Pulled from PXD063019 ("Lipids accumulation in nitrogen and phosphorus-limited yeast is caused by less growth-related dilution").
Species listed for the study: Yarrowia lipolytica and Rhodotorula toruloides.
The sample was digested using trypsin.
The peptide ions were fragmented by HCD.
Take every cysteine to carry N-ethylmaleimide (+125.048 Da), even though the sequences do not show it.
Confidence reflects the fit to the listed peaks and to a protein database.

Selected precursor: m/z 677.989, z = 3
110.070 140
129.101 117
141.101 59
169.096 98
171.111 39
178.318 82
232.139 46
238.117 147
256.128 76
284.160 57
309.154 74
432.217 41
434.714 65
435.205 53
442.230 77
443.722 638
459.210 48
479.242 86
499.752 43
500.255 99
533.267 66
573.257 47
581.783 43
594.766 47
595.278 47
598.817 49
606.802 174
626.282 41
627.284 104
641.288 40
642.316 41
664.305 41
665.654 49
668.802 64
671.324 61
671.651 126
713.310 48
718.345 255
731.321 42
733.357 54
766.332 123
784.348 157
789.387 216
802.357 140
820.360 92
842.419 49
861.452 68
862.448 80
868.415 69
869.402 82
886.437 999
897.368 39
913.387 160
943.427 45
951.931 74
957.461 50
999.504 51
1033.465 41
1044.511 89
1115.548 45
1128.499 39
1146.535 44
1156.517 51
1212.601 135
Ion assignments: internal AP-CO at 141.101, internal AP at 169.096, y2 at 232.139, internal SAP-H2O at 238.117, internal SAP at 256.128, b3-H2O at 284.160, y4 at 432.217, y9-H2O²⁺ at 434.714, y9-NH3²⁺ at 435.205, y9²⁺ at 443.722, y10²⁺ at 479.242, y5 at 533.267, b6-H2O at 573.257, y13²⁺ at 606.802, y14²⁺ at 642.316, y7 at 718.345, b8-H2O at 731.321, y8 at 789.387, b9-H2O at 802.357, b9 at 820.360, y9-H2O at 868.415, y9-NH3 at 869.402, y9 at 886.437, y10 at 957.461, y11 at 1044.511, y12 at 1115.548, b13-H2O at 1128.499, b13 at 1146.535, y13 at 1212.601
Proposed peptide: STLDSSASAPASAPAGQTAEGR (99%)
Monoisotopic mass: 2030.9505 Da; Cleavages seen: 11 of 21; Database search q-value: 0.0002; Neutral mass: 2030.945 Da